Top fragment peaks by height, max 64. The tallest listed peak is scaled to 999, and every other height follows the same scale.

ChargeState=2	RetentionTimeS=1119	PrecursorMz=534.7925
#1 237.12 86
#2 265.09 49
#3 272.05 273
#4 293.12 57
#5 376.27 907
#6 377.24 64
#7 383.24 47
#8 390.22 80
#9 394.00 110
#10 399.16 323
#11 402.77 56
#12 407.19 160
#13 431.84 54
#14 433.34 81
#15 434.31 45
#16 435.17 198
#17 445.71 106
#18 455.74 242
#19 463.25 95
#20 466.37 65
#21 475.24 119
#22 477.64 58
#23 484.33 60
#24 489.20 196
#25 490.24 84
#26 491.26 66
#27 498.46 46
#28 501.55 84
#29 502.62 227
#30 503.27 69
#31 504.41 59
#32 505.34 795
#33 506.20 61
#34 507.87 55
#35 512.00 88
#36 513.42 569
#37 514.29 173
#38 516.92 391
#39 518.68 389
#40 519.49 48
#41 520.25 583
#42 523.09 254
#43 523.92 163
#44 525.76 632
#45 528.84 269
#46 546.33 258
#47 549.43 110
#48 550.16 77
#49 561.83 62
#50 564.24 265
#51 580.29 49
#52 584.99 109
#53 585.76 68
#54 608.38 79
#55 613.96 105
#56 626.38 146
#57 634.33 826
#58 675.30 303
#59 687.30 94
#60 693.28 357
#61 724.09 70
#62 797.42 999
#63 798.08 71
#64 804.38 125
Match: TGIYEEK[+229.1629]
Probability: 0.99
Calculated monoisotopic mass: 1067.5702 Da
Error: +0.2 ppm
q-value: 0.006
From protein: Calnexin (CANX, P27824)
Organism: Homo sapiens
Fragment ions: y1 = 376.27, y2 = 505.34, y3 = 634.33, y4 = 797.42, y4++ = 399.16, y5++ = 455.74, y6++ = 484.33, b3 = 272.05, b4 = 435.17, b5 = 564.24, b6 = 693.28, b5-H2O = 546.33, b6-H2O = 675.30, a4 = 407.19, p-H2O++ = 525.76, y1 isotope = 377.24, y2 isotope = 506.20

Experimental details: Sample origin: Homo sapiens. Sample conditions: run type: fraction series; strain: Jurkat; material: cells; health: T-cell acute lymphoblastic leukemia cell line; time: 4 hours; tmt channels: vehicle (DMSO) x3, ALV1 1 µM, ALV2 1 µM; fraction: 2. Protease used: trypsin. Spectra were acquired by CID fragmentation; the instrument was Orbitrap Fusion Lumos. MS2 resolution: low (0.5 m/z tolerance).